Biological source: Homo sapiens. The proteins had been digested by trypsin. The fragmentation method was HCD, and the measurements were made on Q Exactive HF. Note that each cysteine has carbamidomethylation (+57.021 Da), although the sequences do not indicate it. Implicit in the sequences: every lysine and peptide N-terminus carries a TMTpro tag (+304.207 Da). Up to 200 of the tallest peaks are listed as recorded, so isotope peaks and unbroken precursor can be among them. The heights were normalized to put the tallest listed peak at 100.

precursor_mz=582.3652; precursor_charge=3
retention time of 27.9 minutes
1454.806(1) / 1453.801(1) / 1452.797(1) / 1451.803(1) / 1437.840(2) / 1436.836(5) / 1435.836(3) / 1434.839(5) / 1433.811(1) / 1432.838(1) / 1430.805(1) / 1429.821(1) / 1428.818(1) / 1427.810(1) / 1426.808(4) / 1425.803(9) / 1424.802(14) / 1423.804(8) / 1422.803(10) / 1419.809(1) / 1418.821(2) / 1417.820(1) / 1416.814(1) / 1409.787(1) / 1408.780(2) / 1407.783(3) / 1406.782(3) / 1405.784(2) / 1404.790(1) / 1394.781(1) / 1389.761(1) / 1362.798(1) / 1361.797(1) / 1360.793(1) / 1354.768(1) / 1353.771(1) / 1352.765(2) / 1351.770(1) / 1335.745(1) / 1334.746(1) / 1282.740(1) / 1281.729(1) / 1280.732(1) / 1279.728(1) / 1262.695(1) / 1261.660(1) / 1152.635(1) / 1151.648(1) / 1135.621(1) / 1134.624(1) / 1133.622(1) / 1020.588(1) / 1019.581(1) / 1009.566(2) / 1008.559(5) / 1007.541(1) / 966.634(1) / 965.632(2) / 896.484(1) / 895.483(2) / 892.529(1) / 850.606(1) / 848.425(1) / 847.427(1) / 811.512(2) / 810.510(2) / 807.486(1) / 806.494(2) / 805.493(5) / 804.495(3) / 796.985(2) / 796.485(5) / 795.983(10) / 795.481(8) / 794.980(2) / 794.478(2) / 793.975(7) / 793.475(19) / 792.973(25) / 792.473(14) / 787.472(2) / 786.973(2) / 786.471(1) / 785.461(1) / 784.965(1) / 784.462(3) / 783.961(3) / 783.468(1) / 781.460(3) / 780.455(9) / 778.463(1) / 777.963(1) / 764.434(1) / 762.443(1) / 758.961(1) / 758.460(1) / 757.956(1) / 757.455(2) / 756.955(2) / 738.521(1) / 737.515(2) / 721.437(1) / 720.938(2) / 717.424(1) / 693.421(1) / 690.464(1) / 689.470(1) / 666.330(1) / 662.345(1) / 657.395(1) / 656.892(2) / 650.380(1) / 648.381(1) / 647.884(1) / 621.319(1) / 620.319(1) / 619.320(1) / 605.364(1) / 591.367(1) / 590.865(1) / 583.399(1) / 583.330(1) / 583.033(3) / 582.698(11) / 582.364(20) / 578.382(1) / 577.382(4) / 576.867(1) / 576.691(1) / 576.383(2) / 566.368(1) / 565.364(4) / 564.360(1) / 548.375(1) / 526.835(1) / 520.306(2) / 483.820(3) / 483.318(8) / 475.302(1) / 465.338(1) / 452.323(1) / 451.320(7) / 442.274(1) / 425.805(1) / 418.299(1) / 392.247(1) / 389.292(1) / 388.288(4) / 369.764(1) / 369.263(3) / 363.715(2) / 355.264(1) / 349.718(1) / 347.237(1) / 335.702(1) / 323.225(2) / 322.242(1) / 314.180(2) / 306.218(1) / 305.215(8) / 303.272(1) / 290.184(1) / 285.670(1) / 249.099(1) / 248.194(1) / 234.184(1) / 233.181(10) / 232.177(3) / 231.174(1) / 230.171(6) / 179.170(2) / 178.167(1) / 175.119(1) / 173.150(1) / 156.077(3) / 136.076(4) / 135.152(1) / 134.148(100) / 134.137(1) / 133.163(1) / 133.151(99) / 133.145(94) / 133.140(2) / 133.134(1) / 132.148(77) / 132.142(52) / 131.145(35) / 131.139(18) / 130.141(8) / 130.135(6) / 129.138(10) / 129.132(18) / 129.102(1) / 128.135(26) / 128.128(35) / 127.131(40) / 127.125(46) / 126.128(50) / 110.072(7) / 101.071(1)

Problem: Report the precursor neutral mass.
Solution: Result 1744.074 Da; calc: (m/z − 1.00728) × 3.

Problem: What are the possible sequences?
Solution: KLDSQNK (high)

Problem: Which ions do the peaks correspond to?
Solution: 101.071 is immonium Q | 126.128 is reporter | 127.125 is reporter | 127.131 is reporter | 128.128 is reporter | 128.135 is reporter | 129.132 is reporter | 129.138 is reporter | 130.135 is reporter | 130.141 is reporter | 131.139 is reporter | 131.145 is reporter | 132.142 is reporter | 132.148 is reporter | 133.140 is reporter | 133.145 is reporter | 133.151 is reporter | 134.148 is reporter | 135.152 is reporter | 305.215 is whole tag | 306.218 is whole tag iso1 | 369.263 is b1 2+ | 369.764 is b1 2+ iso1 | 425.805 is b2 2+ | 451.320 is y1 | 452.323 is y1 iso1 | 483.318 is b3 2+ | 483.820 is b3 2+ iso1 | 526.835 is b4 2+ | 565.364 is y2 | 566.368 is y2 iso1 | 576.691 is precursor-NH3 3+ | 582.364 is precursor 3+ | 582.698 is precursor 3+ iso1 | 583.033 is precursor 3+ iso2 | 590.865 is b5 2+ | 591.367 is b5 2+ iso1 | 647.884 is b6 2+ | 693.421 is y3 | 737.515 is b1 | 738.521 is b1 iso1 | 762.443 is y4-H2O | 780.455 is y4 | 781.460 is y4 iso1 | 850.606 is b2 | 895.483 is y5 | 896.484 is y5 iso1 | 965.632 is b3 | 966.634 is b3 iso1 | 1008.559 is y6 | 1009.566 is y6 iso1

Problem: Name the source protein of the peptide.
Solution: Autophagy-related protein 2 homolog B (ATG2B, Q96BY7), residues 1040 to 1046.

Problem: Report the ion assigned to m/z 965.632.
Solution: m/z 965.632, ion b3, the first 3 residues (KLD), charge 1+.